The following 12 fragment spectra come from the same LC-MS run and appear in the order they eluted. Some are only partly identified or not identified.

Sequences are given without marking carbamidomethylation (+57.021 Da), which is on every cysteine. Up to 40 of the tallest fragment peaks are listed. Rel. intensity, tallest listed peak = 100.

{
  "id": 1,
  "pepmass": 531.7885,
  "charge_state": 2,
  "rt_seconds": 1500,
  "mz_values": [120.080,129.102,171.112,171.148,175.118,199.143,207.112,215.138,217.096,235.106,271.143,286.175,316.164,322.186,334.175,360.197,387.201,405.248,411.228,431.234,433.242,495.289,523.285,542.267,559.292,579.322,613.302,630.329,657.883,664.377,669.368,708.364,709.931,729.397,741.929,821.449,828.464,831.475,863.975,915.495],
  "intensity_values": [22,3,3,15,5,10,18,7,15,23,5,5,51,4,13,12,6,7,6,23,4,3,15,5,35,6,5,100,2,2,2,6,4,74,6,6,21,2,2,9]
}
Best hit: FSVVAQAANR
Estimated probability: 99%
Precursor error: +0.6 ppm
Marked peaks: 175.12: y1 +R | 360.20: y3 +AN | 431.23: y4 +A | 559.29: y5 +Q | 630.33: y6 +A | 729.40: y7 +V | 828.46: y8 +V | 915.50: y9 +S | 235.11: b2 +FS | 334.18: b3 +V | 433.24: b4 +V | 542.27: y5-NH3 | 613.30: y6-NH3 | 217.10: b2-H2O | 316.16: b3-H2O | 207.11: a2 | 405.25: a4 | 171.11: internal VA | 171.15: internal VV-CO | 199.14: internal VV | 286.18: internal SVV | 120.08: imm(F)

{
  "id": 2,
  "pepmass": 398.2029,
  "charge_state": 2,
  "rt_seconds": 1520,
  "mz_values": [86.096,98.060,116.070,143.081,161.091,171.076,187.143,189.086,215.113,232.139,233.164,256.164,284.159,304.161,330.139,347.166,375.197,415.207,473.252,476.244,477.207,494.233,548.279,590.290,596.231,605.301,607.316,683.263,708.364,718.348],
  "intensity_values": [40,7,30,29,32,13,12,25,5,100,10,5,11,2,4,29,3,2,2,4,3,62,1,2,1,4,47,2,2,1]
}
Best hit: STLFDGR
Estimated probability: 99%
Precursor error: -1.3 ppm
Marked peaks: 232.14: y2 +GR | 347.17: y3 +D | 494.23: y4 +F | 607.32: y5 +L | 304.16: y5^2+ | 708.36: y6 +T | 189.09: b2 +ST | 215.11: y2-NH3 | 330.14: y3-NH3 | 477.21: y4-NH3 | 590.29: y5-NH3 | 171.08: b2-H2O | 284.16: b3-H2O | 161.09: a2 | 86.10: imm(L/I)

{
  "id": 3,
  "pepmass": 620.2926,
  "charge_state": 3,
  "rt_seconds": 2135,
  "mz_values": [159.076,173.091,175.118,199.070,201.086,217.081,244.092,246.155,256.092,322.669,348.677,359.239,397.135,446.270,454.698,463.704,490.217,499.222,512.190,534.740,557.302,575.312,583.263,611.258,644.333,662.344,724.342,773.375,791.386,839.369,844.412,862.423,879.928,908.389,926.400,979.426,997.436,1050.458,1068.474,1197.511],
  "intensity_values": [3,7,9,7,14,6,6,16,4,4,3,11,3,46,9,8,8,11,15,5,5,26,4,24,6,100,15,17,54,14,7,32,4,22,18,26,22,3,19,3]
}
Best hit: DQMHVIDSAAESESLAR
Estimated probability: 99%
Precursor error: +1.8 ppm
Marked peaks: 175.12: y1 +R | 246.16: y2 +A | 359.24: y3 +L | 446.27: y4 +S | 575.31: y5 +E | 662.34: y6 +S | 791.39: y7 +E | 862.42: y8 +A | 244.09: b2 +DQ | 512.19: b4 +MH | 611.26: b5 +V | 724.34: b6 +I | 839.37: b7 +D | 926.40: b8 +S | 463.70: b8^2+ | 997.44: b9 +A | 499.22: b9^2+ | 1068.47: b10 +A | 534.74: b10^2+ | 1197.51: b11 +E | 557.30: y5-H2O | 644.33: y6-H2O | 322.67: y6-H2O^2+ | 773.38: y7-H2O | 844.41: y8-H2O | 908.39: b8-H2O | 454.70: b8-H2O^2+ | 979.43: b9-H2O | 490.22: b9-H2O^2+ | 1050.46: b10-H2O | 583.26: a5 | 159.08: internal SA | 173.09: internal AE-CO | 199.07: internal ES-H2O | 201.09: internal AE | 217.08: internal ES

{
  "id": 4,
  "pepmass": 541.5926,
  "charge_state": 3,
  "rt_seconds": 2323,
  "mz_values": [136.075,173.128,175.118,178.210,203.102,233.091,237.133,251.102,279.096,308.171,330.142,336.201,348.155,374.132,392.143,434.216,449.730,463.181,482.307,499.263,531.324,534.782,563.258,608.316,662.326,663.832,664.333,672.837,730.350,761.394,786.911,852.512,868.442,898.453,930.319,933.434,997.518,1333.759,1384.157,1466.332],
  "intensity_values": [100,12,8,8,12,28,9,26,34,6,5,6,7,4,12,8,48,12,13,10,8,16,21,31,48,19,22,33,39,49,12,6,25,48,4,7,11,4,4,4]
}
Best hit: YDEFAVHVVEVCR
Estimated probability: 99%
Precursor error: +0.1 ppm
Marked peaks: 175.12: y1 +R | 434.22: y3 +VC | 563.26: y4 +E | 662.33: y5 +V | 761.39: y6 +V | 898.45: y7 +H | 449.73: y7^2+ | 997.52: y8 +V | 499.26: y8^2+ | 534.78: y9^2+ +A | 608.32: y10^2+ +F | 672.84: y11^2+ +E | 730.35: y12^2+ +D | 279.10: b2 +YD | 663.83: y11-H2O^2+ | 251.10: a2 | 237.13: internal VH | 308.17: internal AVH | 330.14: internal EFA-H2O | 336.20: internal VHV | 348.16: internal EFA | 374.13: internal DEF-H2O | 392.14: internal DEF | 463.18: internal DEFA | 136.08: imm(Y) | 664.33: y11-H2O^2+ isotope

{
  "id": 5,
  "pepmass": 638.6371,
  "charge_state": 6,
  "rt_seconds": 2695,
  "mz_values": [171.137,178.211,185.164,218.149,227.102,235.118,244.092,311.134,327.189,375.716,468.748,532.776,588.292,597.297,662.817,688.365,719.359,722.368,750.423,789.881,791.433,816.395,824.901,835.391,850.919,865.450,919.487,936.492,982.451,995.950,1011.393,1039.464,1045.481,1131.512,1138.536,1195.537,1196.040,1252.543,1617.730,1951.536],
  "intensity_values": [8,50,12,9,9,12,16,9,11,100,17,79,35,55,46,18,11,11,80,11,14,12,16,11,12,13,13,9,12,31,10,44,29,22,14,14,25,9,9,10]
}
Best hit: VITHEDGTEGVLSDGDHVEVGDQLMEGAADPHEVLR
Estimated probability: 90%
Precursor error: +1.0 ppm
Marked peaks: 327.19: y5^2+ | 750.42: y6 +P | 375.72: y6^2+ | 865.45: y7 +D | 936.49: y8 +A | 468.75: y8^2+ | 532.78: y10^2+ +GA | 597.30: y11^2+ +E | 662.82: y12^2+ +M | 719.36: y13^2+ +L | 982.45: b9 | 1039.46: b10 +G | 1138.54: b11 +V | 995.95: b19^2+ | 1045.48: b20^2+ +V | 1131.51: b22^2+ +GD | 1195.54: b23^2+ +Q | 588.29: y11-H2O^2+ | 835.39: b8-H2O | 185.16: a2 | 235.12: internal PH | 244.09: internal DQ | 1196.04: b23^2+ isotope

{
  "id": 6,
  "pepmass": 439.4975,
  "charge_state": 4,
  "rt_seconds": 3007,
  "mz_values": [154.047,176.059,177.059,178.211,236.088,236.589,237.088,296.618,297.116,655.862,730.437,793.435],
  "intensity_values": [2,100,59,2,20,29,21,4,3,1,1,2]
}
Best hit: LM(+15.99)ALELFKPFVM(+15.99)KR
Estimated probability: 60%
Lower-ranked matches: something unlisted (confidence 40%)
Marked peaks: 793.44: y6 | 655.86: y10^2+

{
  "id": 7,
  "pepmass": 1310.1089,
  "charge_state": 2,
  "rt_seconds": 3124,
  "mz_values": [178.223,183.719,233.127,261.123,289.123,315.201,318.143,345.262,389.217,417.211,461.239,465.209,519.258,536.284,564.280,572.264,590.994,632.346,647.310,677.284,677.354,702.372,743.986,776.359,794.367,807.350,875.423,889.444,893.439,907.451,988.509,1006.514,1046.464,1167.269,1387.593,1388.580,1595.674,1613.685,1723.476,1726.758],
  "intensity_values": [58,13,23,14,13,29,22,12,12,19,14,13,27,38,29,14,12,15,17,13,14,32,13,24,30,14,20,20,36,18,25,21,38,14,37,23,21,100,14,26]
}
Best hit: FGPYVTEVLPEPEDGGDDGTAGTPAK
Estimated probability: 90%
Precursor error: +0.3 ppm
Marked peaks: 315.20: y3 +PAK | 702.37: y8 | 1046.46: y12 | 1387.59: y15 +PED | 1613.69: y17 +PE | 807.35: y17^2+ | 1726.76: y18 +L | 465.21: b4 | 564.28: b5 +V | 794.37: b7 +TE | 893.44: b8 +V | 1006.51: b9 +L | 1595.67: y17-H2O | 647.31: b6-H2O | 776.36: b7-H2O | 875.42: b8-H2O | 988.51: b9-H2O | 536.28: a5 | 233.13: internal PY-CO | 261.12: internal PY | 318.14: internal GPY | 417.21: internal GPYV | 461.24: internal PYVT

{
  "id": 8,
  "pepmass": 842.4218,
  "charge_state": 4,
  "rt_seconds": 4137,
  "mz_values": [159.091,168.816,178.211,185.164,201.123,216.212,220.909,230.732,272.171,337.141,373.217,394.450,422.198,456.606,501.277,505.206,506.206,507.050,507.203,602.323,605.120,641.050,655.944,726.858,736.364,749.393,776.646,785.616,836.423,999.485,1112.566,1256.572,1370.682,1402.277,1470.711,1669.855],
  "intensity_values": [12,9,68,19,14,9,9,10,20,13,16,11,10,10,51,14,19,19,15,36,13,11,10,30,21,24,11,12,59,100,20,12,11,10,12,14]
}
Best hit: VLDAWLGDRDDLTVVGDANQTIYSFTGATPR
Estimated probability: 90%
Precursor error: +1.6 ppm
Marked peaks: 272.17: y2 +PR | 373.22: y3 +T | 501.28: y5 +GA | 602.32: y6 +T | 749.39: y7 +F | 836.42: y8 +S | 999.49: y9 +Y | 1112.57: y10 +I | 1256.57: b11 | 1470.71: b13 +LT | 726.86: b13-H2O^2+ | 185.16: a2 | 201.12: internal TV | 159.09: imm(W)

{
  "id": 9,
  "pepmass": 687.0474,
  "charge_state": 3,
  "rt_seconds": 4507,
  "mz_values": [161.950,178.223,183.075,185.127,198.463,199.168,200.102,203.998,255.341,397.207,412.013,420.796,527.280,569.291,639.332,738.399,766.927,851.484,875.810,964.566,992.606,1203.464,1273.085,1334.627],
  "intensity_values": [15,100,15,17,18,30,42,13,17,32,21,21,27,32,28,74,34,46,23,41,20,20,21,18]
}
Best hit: AQIDVPLTEQLIVELYSK
Estimated probability: 90%
Precursor error: -2.2 ppm
Marked peaks: 397.21: y3 +YSK | 639.33: y5 +EL | 738.40: y6 +V | 851.48: y7 +I | 964.57: y8 +L | 766.93: y13^2+ | 200.10: b2 +AQ | 527.28: b5 +IDV | 183.08: b2-NH3 | 569.29: internal PLTEQ

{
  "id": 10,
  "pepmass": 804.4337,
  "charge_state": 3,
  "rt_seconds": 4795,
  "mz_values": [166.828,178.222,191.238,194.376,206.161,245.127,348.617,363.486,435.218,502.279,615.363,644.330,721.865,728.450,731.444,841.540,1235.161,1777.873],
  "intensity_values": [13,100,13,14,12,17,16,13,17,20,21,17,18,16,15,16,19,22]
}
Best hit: RDSALTPEETELVELLIPVMR
Estimated probability: 90%
Precursor error: +0.6 ppm
Marked peaks: 502.28: y4 | 615.36: y5 +I | 728.45: y6 +L | 841.54: y7 +L | 644.33: b6

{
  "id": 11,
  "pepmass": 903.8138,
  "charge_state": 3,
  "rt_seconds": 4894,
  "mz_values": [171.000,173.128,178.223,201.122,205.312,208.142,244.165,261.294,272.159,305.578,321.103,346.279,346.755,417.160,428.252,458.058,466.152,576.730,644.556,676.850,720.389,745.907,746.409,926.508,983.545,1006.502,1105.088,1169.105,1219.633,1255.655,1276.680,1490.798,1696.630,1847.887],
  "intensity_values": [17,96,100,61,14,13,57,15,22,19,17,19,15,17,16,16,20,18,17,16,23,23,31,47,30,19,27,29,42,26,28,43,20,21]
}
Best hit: SLATEDQIFTITLDEALKIYAEPK
Estimated probability: 90%
Precursor error: +1.3 ppm
Marked peaks: 244.17: y2 +PK | 720.39: y6 | 1276.68: y11 | 1490.80: y13 +TL | 745.91: y13^2+ | 926.51: y16^2+ +FTI | 201.12: b2 +SL | 272.16: b3 +A | 1219.63: b11 | 1169.11: b21^2+ | 173.13: a2 | 417.16: internal ATED | 746.41: y13^2+ isotope

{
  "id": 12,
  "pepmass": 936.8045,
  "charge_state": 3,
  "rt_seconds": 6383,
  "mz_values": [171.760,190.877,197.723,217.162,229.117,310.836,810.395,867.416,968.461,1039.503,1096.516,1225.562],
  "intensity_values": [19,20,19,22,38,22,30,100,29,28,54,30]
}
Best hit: LDMVTGLYYLTTLVEGATGEYQAATK
Estimated probability: 90%
Precursor error: -0.8 ppm
Marked peaks: 810.40: y7 | 867.42: y8 +G | 968.46: y9 +T | 1039.50: y10 +A | 1096.52: y11 +G | 1225.56: y12 +E | 229.12: b2 +LD

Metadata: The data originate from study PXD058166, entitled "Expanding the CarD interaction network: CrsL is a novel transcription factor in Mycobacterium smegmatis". Sample source (organism): Mycolicibacterium smegmatis. Sample conditions: material: cells; genotype: CarD-FLAG; treatment: anhydrotetracycline induction; dose: 1 ng/mL anhydrotetracycline; time: exponential phase (6 h); medium: Middlebrook 7H9 with 0.2% glycerol and 0.05% Tween 80; extract: anti-FLAG immunoprecipitation eluate. The peptides result from digestion with trypsin. Instrument: Orbitrap Fusion Lumos; fragmentation: HCD.